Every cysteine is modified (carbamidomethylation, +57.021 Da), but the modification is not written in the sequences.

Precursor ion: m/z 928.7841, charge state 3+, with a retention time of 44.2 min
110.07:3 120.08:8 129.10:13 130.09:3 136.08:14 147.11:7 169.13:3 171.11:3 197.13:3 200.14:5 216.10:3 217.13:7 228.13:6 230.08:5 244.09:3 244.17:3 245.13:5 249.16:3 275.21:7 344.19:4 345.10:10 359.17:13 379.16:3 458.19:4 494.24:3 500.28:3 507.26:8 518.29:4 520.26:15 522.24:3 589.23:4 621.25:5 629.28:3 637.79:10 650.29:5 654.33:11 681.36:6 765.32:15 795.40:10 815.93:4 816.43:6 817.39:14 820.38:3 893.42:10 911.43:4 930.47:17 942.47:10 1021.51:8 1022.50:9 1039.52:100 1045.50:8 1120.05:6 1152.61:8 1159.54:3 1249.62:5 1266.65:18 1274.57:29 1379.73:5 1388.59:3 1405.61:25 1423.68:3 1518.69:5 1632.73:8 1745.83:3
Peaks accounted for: 120.08 [immonium F] | 129.10 [y1-H2O+] | 130.09 [y1-NH3+] | 136.08 [immonium Y] | 147.11 [y1+] | 200.14 [int(IN-CO)] | 216.10 [int(SQ)] | 228.13 [int(IN)] | 230.08 [int(DN)] | 244.09 [int(QD)] | 245.13 [b4-H2O++] | 275.21 [y2+] | 344.19 [b3+] | 345.10 [int(DND)] | 359.17 [int(MIN)] | 379.16 [int(SQY)] | 458.19 [int(IDND)] | 500.28 [y4-H2O+] | 507.26 [b4+] | 518.29 [y4+] | 520.26 [y8++] | 522.24 [int(PFNY)] | 629.28 [b10-NH3++] | 637.79 [b10++] | 650.29 [int(PFNYQ)] | 654.33 [b5+] | 681.36 [y5+] | 765.32 [int(PFNYQD)] | 795.40 [y6+] | 817.39 [b6+] | 930.47 [b7+] | 942.47 [y7+] | 1021.51 [y8-H2O+] | 1022.50 [y8-NH3+] | 1039.52 [y8+] | 1045.50 [b8+] | 1152.61 [y9+] | 1159.54 [b9+] | 1249.62 [y10-NH3+] | 1266.65 [y10+] | 1274.57 [b10+] | 1379.73 [y11+] | 1388.59 [b11-NH3+] | 1405.61 [b11+] | 1518.69 [b12+] | 1632.73 [b13+] | 1745.83 [b14+]
Peptide: KSQYFYIDNDMINIPFNYQDKK (confidence 99%)
Molecular formula: C128H186N30O38S
Mass error: +1.4 ppm
Share of listed intensity explained: 87%
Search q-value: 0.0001
Precursor neutral mass: 2783.330 Da
Order not fixed by the main ion series: K1-Q3, Q19-D20

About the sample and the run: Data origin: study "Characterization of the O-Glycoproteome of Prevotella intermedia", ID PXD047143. Sample: Prevotella intermedia ATCC 25611 = DSM 20706. Sample details: strain: ATCC 25611. The enzyme used for digestion was trypsin. The mass spectrometer used for acquisition was Orbitrap Fusion Lumos.